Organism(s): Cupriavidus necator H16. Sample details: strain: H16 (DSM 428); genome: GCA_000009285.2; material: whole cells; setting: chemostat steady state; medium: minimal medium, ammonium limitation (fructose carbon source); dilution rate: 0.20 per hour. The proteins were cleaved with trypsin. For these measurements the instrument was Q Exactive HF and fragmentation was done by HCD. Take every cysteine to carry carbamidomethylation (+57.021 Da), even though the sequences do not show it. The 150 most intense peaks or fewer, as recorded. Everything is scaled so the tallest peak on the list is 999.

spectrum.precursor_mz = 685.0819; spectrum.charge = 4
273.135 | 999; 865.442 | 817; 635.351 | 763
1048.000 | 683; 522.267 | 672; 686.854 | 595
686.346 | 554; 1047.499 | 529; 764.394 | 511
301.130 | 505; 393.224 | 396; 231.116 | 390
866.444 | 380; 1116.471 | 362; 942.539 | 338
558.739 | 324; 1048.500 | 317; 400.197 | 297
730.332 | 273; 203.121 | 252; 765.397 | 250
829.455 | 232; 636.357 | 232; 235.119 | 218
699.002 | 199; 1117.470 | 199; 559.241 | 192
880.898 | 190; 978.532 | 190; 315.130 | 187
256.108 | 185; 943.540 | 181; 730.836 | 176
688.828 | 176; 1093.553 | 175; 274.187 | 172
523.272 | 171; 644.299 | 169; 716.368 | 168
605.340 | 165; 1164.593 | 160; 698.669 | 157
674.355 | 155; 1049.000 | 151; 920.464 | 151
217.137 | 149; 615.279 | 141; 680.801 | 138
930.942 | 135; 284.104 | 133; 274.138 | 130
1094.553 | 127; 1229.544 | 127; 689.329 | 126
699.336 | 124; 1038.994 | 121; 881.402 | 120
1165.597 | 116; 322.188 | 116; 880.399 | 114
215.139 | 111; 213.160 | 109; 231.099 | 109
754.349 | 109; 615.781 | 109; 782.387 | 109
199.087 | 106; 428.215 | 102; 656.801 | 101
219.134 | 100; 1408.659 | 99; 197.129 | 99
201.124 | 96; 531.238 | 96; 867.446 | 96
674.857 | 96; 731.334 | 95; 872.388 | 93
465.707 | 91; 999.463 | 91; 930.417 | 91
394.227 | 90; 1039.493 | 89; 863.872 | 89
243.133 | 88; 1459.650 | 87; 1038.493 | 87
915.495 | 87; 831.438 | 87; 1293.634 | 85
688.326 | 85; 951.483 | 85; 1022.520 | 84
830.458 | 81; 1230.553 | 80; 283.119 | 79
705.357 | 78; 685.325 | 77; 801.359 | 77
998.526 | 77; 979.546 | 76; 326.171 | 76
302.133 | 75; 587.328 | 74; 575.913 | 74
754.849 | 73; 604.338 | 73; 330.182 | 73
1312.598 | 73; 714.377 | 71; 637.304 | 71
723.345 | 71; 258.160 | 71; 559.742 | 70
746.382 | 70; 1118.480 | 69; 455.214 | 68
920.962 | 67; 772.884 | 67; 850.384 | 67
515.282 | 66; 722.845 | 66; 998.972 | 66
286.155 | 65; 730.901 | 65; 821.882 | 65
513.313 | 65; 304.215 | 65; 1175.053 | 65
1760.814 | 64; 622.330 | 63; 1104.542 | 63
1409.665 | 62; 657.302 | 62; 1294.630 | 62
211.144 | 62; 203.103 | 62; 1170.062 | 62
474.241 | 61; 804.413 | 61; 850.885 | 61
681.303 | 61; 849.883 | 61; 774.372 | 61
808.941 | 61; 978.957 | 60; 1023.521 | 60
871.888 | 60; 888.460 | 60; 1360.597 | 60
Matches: {"NWVMIPHVTNHDEADITELEAFR": "high"}
Modified residues: none
Elemental formula: C121H181N33O38S
Theoretical neutral mass: 2736.2966 Da
Precursor error: +0.7 ppm
Share of listed intensity explained: 55%
Cleavages seen: 17 of 22
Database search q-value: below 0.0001
Observed mass: 2736.298 Da
Order not fixed by the main ion series: N1-W2, H7-V8, T9-H11, F22-R23
Assigned peaks: 322.188 y2; 393.224 y3; 522.267 y4; 635.351 y5; 764.394 y6; 865.442 y7; 978.532 y8; 1093.553 y9; 1164.593 y10; 1293.634 y11; 1408.659 y12; 1760.814 y15; 998.972 y17^2; 1047.499 y18^2; 698.669 y18^3; 301.130 b2; 400.197 b3; 531.238 b4; 722.845 b12^2; 880.399 b15^2; 746.382 y6-H2O; 872.388 y15-NH3^2; 1038.493 y18-H2O^2; 1038.994 y18-NH3^2; 283.119 b2-H2O; 284.104 b2-NH3; 871.888 b15-NH3^2; 978.957 b17-NH3^2; 273.135 a2; 197.129 internal-IT-H2O; 201.124 internal-VT; 203.103 internal-TE-CO; 203.121 internal-VM-CO; 211.144 internal-IP; 215.139 internal-IT; 231.099 internal-TE; 231.116 internal-VM; 235.119 internal-PH; 243.133 internal-EL; 258.160 internal-WV-CO; 286.155 internal-WV; 274.138 a2 isotope; 302.133 b2 isotope; 394.227 y3 isotope; 523.272 y4 isotope; 636.357 y5 isotope; 699.002 y18^3 isotope; 699.336 y18^3 2nd isotope; 723.345 b12^2 isotope; 765.397 y6 isotope; 866.444 y7 isotope; 867.446 y7 2nd isotope; 880.898 b15^2 isotope; 881.402 b15^2 2nd isotope; 1039.493 y18-NH3^2 isotope; 1048.000 y18^2 isotope; 1048.500 y18^2 2nd isotope; 1049.000 y18^2 3rd isotope; 1094.553 y9 isotope; 1165.597 y10 isotope; 1294.630 y11 isotope; 1409.665 y12 isotope